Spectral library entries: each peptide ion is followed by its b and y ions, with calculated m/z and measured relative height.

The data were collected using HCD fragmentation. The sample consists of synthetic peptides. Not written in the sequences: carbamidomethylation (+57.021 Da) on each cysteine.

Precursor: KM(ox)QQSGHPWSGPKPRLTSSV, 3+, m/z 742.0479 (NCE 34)
[118.086 5] "y1"
[205.118 7] "y2"
[276.138 9] "b2"
[292.150 2] "y3"
[393.198 20] "y4"
[407.187 18] "b7^2"
[455.714 3] "b8^2"
[492.795 2] "y9^2"
[521.306 8] "y10^2"
[548.753 5] "b9^2"
[564.822 15] "y11^2"
[592.269 2] "b10^2"
[619.287 3] "b5"
[657.862 18] "y12^2"
[676.308 7] "b6"
[706.388 100] "y13^2"
[733.354 7] "b13^2"
[759.436 35] "y7"
[774.918 5] "y14^2"
[803.428 7] "y15^2"
[813.367 27] "b7"
[846.944 17] "y16^2"
[887.531 4] "y8"
[910.974 9] "y17^2"
[966.997 18] "b17^2"
[975.003 14] "y18^2"
[984.584 23] "y9"
[1041.605 37] "y10"
[1048.521 8] "y19^2"
[1128.637 60] "y11"
[1314.716 9] "y12"
[1411.769 21] "y13"

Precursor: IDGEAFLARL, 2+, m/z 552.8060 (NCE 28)
[132.102 1] "y1"
[229.118 48] "b2"
[286.140 16] "b3"
[288.203 7] "y2"
[310.200 1] "y5^2"
[345.719 1] "y6^2"
[359.240 22] "y3"
[410.240 1] "y7^2"
[415.182 11] "b4"
[438.751 1] "y8^2"
[472.324 34] "y4"
[486.219 4] "b5"
[487.259 3] "b9^2"
[496.264 1] "y9^2"
[619.393 64] "y5"
[633.288 4] "b6"
[690.430 84] "y6"
[746.372 1] "b7"
[819.472 11] "y7"
[876.494 100] "y8"
[973.510 6] "b9"
[991.521 85] "y9"

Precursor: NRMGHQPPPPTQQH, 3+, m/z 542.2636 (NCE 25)
[156.077 10] "y1"
[257.124 1] "y4^2"
[271.151 1] "b2"
[284.135 1] "y2"
[298.640 4] "b5^2"
[305.651 1] "y5^2"
[354.177 8] "y6^2"
[362.669 68] "b6^2"
[402.192 2] "b3"
[402.704 14] "y7^2"
[411.195 19] "b7^2"
[412.194 2] "y3"
[451.230 100] "y8^2"
[459.213 1] "b4"
[459.722 5] "b8^2"
[508.248 1] "b9^2"
[513.242 1] "y4"
[515.259 1] "y9^2"
[556.775 1] "b10^2"
[596.272 21] "b5"
[607.298 1] "b11^2"
[610.294 5] "y5"
[612.299 1] "y11^2"
[671.328 3] "b12^2"
[707.347 20] "y6"
[724.331 61] "b6"
[735.357 6] "b13^2"
[804.400 19] "y7"
[821.384 1] "b7"
[901.453 28] "y8"
[918.436 1] "b8"